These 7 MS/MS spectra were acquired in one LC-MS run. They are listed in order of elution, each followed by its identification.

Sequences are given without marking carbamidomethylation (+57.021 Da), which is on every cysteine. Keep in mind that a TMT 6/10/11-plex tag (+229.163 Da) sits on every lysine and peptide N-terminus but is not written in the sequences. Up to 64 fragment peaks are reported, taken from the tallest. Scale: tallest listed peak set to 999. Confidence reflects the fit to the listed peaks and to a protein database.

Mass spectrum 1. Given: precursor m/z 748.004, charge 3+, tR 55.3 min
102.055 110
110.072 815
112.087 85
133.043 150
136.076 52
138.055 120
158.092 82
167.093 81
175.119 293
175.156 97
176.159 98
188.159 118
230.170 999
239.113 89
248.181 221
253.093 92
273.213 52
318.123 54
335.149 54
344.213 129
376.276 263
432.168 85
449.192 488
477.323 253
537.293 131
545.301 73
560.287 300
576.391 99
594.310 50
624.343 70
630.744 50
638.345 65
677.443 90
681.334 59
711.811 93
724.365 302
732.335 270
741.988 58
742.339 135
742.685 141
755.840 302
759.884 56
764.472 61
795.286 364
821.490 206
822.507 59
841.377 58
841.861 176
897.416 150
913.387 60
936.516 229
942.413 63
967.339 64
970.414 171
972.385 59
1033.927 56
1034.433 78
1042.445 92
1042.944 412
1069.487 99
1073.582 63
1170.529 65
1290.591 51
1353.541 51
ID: NTDGDKWGDACDNCR - 99%
Ions assigned:
102.055 110 n/a
110.072 815 n/a
112.087 85 immonium R-NH3
133.043 150 immonium C(cam)
136.076 52 n/a
138.055 120 n/a
158.092 82 y1-NH3
167.093 81 n/a
175.119 293 y1
175.156 97 n/a
176.159 98 n/a
188.159 118 n/a
230.170 999 whole tag
239.113 89 n/a
248.181 221 n/a
253.093 92 n/a
273.213 52 n/a
318.123 54 y2-NH3
335.149 54 y2
344.213 129 b1
376.276 263 n/a
432.168 85 y3-NH3
449.192 488 y3
477.323 253 n/a
537.293 131 n/a
545.301 73 b6++
560.287 300 b3
576.391 99 n/a
594.310 50 n/a
624.343 70 n/a
630.744 50 n/a
638.345 65 b7++
677.443 90 n/a
681.334 59 n/a
711.811 93 n/a
724.365 302 b9++
732.335 270 b5
741.988 58 n/a
742.339 135 n/a
742.685 141 n/a
755.840 302 y10++
759.884 56 b10++
764.472 61 n/a
795.286 364 y6
821.490 206 n/a
822.507 59 n/a
841.377 58 n/a
841.861 176 y12++
897.416 150 b12++
913.387 60 n/a
936.516 229 n/a
942.413 63 n/a
967.339 64 y8
970.414 171 n/a
972.385 59 n/a
1033.927 56 n/a
1034.433 78 n/a
1042.445 92 n/a
1042.944 412 n/a
1069.487 99 n/a
1073.582 63 n/a
1170.529 65 n/a
1290.591 51 n/a
1353.541 51 n/a

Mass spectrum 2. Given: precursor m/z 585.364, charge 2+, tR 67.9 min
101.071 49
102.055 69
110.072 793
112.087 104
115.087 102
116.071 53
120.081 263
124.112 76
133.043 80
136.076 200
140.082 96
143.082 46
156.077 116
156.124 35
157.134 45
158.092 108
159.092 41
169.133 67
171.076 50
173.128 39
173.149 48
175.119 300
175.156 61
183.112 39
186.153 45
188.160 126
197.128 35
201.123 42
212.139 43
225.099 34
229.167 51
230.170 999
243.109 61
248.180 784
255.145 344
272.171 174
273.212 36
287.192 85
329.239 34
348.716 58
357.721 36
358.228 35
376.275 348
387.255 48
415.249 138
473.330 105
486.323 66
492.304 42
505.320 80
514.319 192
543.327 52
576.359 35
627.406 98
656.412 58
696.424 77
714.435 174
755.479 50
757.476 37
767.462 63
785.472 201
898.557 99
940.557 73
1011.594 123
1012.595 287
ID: GQVLSALPR - 99%
Ions assigned:
101.071 49 immonium Q
102.055 69 n/a
110.072 793 n/a
112.087 104 immonium R-NH3
115.087 102 n/a
116.071 53 n/a
120.081 263 n/a
124.112 76 n/a
133.043 80 n/a
136.076 200 n/a
140.082 96 n/a
143.082 46 n/a
156.077 116 n/a
156.124 35 n/a
157.134 45 n/a
158.092 108 y1-NH3
159.092 41 n/a
169.133 67 n/a
171.076 50 n/a
173.128 39 n/a
173.149 48 n/a
175.119 300 y1
175.156 61 n/a
183.112 39 n/a
186.153 45 n/a
188.160 126 n/a
197.128 35 n/a
201.123 42 n/a
212.139 43 n/a
225.099 34 n/a
229.167 51 n/a
230.170 999 whole tag
243.109 61 n/a
248.180 784 n/a
255.145 344 y2-NH3
272.171 174 y2
273.212 36 n/a
287.192 85 b1
329.239 34 n/a
348.716 58 n/a
357.721 36 n/a
358.228 35 n/a
376.275 348 n/a
387.255 48 a2
415.249 138 b2
473.330 105 n/a
486.323 66 a3
492.304 42 n/a
505.320 80 n/a
514.319 192 b3
543.327 52 y5
576.359 35 parent-H2O++
627.406 98 b4
656.412 58 y6
696.424 77 b5-H2O
714.435 174 b5
755.479 50 y7
757.476 37 a6
767.462 63 b6-H2O
785.472 201 b6
898.557 99 b7
940.557 73 n/a
1011.594 123 n/a
1012.595 287 n/a

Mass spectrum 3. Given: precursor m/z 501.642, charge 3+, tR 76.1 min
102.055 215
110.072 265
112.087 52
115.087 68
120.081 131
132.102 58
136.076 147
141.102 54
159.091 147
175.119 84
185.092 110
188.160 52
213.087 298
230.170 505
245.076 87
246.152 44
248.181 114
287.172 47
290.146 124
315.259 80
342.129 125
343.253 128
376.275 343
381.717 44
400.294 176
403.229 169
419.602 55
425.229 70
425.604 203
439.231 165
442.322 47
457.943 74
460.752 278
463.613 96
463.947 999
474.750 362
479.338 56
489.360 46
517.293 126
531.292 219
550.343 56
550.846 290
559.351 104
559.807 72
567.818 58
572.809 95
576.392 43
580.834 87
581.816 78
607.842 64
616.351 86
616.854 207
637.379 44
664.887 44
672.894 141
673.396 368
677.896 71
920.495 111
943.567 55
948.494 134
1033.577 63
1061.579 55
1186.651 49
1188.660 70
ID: IVKWDRDL - 98%
Ions assigned:
102.055 215 n/a
110.072 265 n/a
112.087 52 immonium R-NH3
115.087 68 n/a
120.081 131 n/a
132.102 58 y1
136.076 147 n/a
141.102 54 n/a
159.091 147 immonium W
175.119 84 n/a
185.092 110 n/a
188.160 52 n/a
213.087 298 n/a
230.170 505 whole tag
245.076 87 n/a
246.152 44 n/a
248.181 114 n/a
287.172 47 n/a
290.146 124 n/a
315.259 80 a1
342.129 125 n/a
343.253 128 b1
376.275 343 n/a
381.717 44 n/a
400.294 176 b3++
403.229 169 y3
419.602 55 n/a
425.229 70 n/a
425.604 203 n/a
439.231 165 n/a
442.322 47 b2
457.943 74 n/a
460.752 278 n/a
463.613 96 n/a
463.947 999 n/a
474.750 362 n/a
479.338 56 n/a
489.360 46 n/a
517.293 126 n/a
531.292 219 n/a
550.343 56 n/a
550.846 290 b5++
559.351 104 n/a
559.807 72 n/a
567.818 58 n/a
572.809 95 n/a
576.392 43 n/a
580.834 87 y7++
581.816 78 n/a
607.842 64 n/a
616.351 86 n/a
616.854 207 n/a
637.379 44 n/a
664.887 44 n/a
672.894 141 n/a
673.396 368 n/a
677.896 71 b7-NH3++
920.495 111 n/a
943.567 55 n/a
948.494 134 n/a
1033.577 63 n/a
1061.579 55 n/a
1186.651 49 n/a
1188.660 70 n/a

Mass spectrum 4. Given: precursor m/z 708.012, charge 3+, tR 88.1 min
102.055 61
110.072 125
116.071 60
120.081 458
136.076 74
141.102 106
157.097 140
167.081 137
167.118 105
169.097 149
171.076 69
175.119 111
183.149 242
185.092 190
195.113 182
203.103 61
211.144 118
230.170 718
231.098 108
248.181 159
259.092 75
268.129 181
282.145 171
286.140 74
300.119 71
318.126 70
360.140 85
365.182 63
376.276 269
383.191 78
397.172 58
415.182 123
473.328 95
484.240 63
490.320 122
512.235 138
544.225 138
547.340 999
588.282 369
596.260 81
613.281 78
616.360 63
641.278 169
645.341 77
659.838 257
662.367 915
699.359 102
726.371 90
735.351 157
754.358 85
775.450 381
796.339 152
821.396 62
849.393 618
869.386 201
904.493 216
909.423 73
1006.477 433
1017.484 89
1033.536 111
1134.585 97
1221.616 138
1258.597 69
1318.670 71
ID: DQDFNPAVPLAENFCR - 99%
Ions assigned:
102.055 61 immonium E
110.072 125 n/a
116.071 60 n/a
120.081 458 immonium F
136.076 74 n/a
141.102 106 n/a
157.097 140 n/a
167.081 137 n/a
167.118 105 n/a
169.097 149 n/a
171.076 69 n/a
175.119 111 y1
183.149 242 n/a
185.092 190 n/a
195.113 182 n/a
203.103 61 n/a
211.144 118 n/a
230.170 718 whole tag
231.098 108 n/a
248.181 159 n/a
259.092 75 n/a
268.129 181 n/a
282.145 171 n/a
286.140 74 n/a
300.119 71 n/a
318.126 70 y2-NH3
360.140 85 n/a
365.182 63 n/a
376.276 269 n/a
383.191 78 n/a
397.172 58 n/a
415.182 123 n/a
473.328 95 n/a
484.240 63 n/a
490.320 122 n/a
512.235 138 n/a
544.225 138 n/a
547.340 999 n/a
588.282 369 b3
596.260 81 y4
613.281 78 n/a
616.360 63 n/a
641.278 169 n/a
645.341 77 n/a
659.838 257 n/a
662.367 915 n/a
699.359 102 n/a
726.371 90 n/a
735.351 157 b4
754.358 85 n/a
775.450 381 n/a
796.339 152 y6
821.396 62 a5
849.393 618 b5
869.386 201 n/a
904.493 216 n/a
909.423 73 y7
1006.477 433 y8
1017.484 89 b7
1033.536 111 n/a
1134.585 97 n/a
1221.616 138 n/a
1258.597 69 n/a
1318.670 71 n/a

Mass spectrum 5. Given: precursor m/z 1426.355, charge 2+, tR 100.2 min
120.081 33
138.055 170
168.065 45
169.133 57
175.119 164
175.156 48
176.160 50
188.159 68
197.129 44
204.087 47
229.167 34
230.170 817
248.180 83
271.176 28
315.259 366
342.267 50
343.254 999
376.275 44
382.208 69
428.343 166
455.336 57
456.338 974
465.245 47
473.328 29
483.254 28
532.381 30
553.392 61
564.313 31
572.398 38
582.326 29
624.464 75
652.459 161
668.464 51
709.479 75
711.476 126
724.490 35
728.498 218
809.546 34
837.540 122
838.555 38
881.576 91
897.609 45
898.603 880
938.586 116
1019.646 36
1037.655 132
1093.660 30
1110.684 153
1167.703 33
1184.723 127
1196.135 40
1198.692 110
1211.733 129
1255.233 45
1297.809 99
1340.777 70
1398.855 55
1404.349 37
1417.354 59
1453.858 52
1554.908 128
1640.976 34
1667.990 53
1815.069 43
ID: LLPVGQTVFITIETPDGIPVKR - 99%
Ions assigned:
120.081 33 immonium F
138.055 170 n/a
168.065 45 n/a
169.133 57 internal-PV-CO
175.119 164 y1
175.156 48 n/a
176.160 50 n/a
188.159 68 n/a
197.129 44 internal-PV
204.087 47 n/a
229.167 34 n/a
230.170 817 whole tag
248.180 83 n/a
271.176 28 n/a
315.259 366 a1
342.267 50 n/a
343.254 999 b1
376.275 44 n/a
382.208 69 internal-PVGQ
428.343 166 a2
455.336 57 n/a
456.338 974 b2
465.245 47 n/a
473.328 29 n/a
483.254 28 internal-PVGQT
532.381 30 y2
553.392 61 b3
564.313 31 n/a
572.398 38 n/a
582.326 29 internal-PVGQTV
624.464 75 a4
652.459 161 b4
668.464 51 n/a
709.479 75 b5
711.476 126 y4-NH3
724.490 35 n/a
728.498 218 y4
809.546 34 a6
837.540 122 b6
838.555 38 n/a
881.576 91 y6-NH3
897.609 45 n/a
898.603 880 y6
938.586 116 b7
1019.646 36 b8-H2O
1037.655 132 b8
1093.660 30 y8-NH3
1110.684 153 y8
1167.703 33 b9-NH3
1184.723 127 b9
1196.135 40 n/a
1198.692 110 y20++
1211.733 129 y9
1255.233 45 y21++
1297.809 99 b10
1340.777 70 y10
1398.855 55 b11
1404.349 37 n/a
1417.354 59 parent-H2O++
1453.858 52 y11
1554.908 128 y12
1640.976 34 b13
1667.990 53 y13
1815.069 43 y14

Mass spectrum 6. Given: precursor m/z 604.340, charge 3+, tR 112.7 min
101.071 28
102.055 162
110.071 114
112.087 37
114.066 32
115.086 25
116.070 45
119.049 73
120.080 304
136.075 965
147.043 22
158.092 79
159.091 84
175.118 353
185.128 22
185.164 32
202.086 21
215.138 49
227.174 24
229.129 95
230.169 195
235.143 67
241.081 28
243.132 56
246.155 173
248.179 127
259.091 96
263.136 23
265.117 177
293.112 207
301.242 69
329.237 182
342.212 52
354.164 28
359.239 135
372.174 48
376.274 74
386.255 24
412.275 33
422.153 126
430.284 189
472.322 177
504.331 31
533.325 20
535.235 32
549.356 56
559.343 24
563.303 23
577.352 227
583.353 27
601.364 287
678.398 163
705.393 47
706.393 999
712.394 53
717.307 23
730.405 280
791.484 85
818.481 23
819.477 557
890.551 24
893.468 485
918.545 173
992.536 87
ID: VTFELVYEELLAR - 90%
Ions assigned:
101.071 28 n/a
102.055 162 immonium E
110.071 114 n/a
112.087 37 immonium R-NH3
114.066 32 n/a
115.086 25 n/a
116.070 45 n/a
119.049 73 n/a
120.080 304 immonium F
136.075 965 immonium Y
147.043 22 n/a
158.092 79 y1-NH3
159.091 84 n/a
175.118 353 y1
185.128 22 internal-LA
185.164 32 n/a
202.086 21 n/a
215.138 49 internal-EL-CO
227.174 24 internal-LL
229.129 95 y2-NH3
230.169 195 whole tag
235.143 67 internal-VY-CO
241.081 28 internal-EE-H2O
243.132 56 internal-EL
246.155 173 y2
248.179 127 n/a
259.091 96 internal-EE
263.136 23 internal-VY
265.117 177 internal-YE-CO
293.112 207 internal-YE
301.242 69 a1
329.237 182 b1
342.212 52 y3-NH3
354.164 28 internal-EEL-H2O
359.239 135 y3
372.174 48 internal-EEL
376.274 74 n/a
386.255 24 n/a
412.275 33 b2-H2O
422.153 126 internal-YEE
430.284 189 b2
472.322 177 y4
504.331 31 n/a
533.325 20 n/a
535.235 32 internal-YEEL
549.356 56 a3
559.343 24 b3-H2O
563.303 23 n/a
577.352 227 b3
583.353 27 y5-H2O
601.364 287 y5
678.398 163 a4
705.393 47 n/a
706.393 999 b4
712.394 53 y6-H2O
717.307 23 n/a
730.405 280 y6
791.484 85 a5
818.481 23 n/a
819.477 557 b5
890.551 24 a6
893.468 485 y7
918.545 173 b6
992.536 87 y8

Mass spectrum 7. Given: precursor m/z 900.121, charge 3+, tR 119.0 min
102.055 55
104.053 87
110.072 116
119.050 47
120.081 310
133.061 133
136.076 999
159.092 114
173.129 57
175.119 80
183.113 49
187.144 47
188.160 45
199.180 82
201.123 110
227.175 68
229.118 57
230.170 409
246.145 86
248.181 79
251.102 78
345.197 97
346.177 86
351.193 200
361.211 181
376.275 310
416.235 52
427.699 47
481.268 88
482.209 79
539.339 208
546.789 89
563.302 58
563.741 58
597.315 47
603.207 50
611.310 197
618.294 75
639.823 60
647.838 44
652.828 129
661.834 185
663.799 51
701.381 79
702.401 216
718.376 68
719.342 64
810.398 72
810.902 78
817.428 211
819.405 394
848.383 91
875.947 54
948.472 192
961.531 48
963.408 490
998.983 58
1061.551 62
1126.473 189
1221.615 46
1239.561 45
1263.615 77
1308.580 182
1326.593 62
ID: AREDIFMETLSDIMDYYK - 99%
Ions assigned:
102.055 55 immonium E
104.053 87 immonium M
110.072 116 n/a
119.050 47 n/a
120.081 310 immonium F
133.061 133 n/a
136.076 999 immonium Y
159.092 114 n/a
173.129 57 internal-LS-CO
175.119 80 n/a
183.113 49 internal-LS-H2O
187.144 47 n/a
188.160 45 n/a
199.180 82 n/a
201.123 110 internal-LS
227.175 68 n/a
229.118 57 internal-DI
230.170 409 whole tag
246.145 86 n/a
248.181 79 n/a
251.102 78 n/a
345.197 97 n/a
346.177 86 n/a
351.193 200 b4++
361.211 181 n/a
376.275 310 y1
416.235 52 n/a
427.699 47 n/a
481.268 88 b6++
482.209 79 n/a
539.339 208 y2
546.789 89 b7++
563.302 58 n/a
563.741 58 n/a
597.315 47 n/a
603.207 50 n/a
611.310 197 b8++
618.294 75 n/a
639.823 60 n/a
647.838 44 n/a
652.828 129 b9-H2O++
661.834 185 b9++
663.799 51 n/a
701.381 79 b4
702.401 216 y3
718.376 68 b10++
719.342 64 n/a
810.398 72 b12-H2O++
810.902 78 b12-H2O++ M+1
817.428 211 y4
819.405 394 b12++
848.383 91 n/a
875.947 54 b13++
948.472 192 y5
961.531 48 b6
963.408 490 n/a
998.983 58 b15++
1061.551 62 y6
1126.473 189 n/a
1221.615 46 b8
1239.561 45 n/a
1263.615 77 y8
1308.580 182 n/a
1326.593 62 n/a

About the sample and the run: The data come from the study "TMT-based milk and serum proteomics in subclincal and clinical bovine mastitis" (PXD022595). organism=Bos taurus. Experimental condition: material: serum. Peptides were generated by digestion with trypsin. Data were collected on Q Exactive.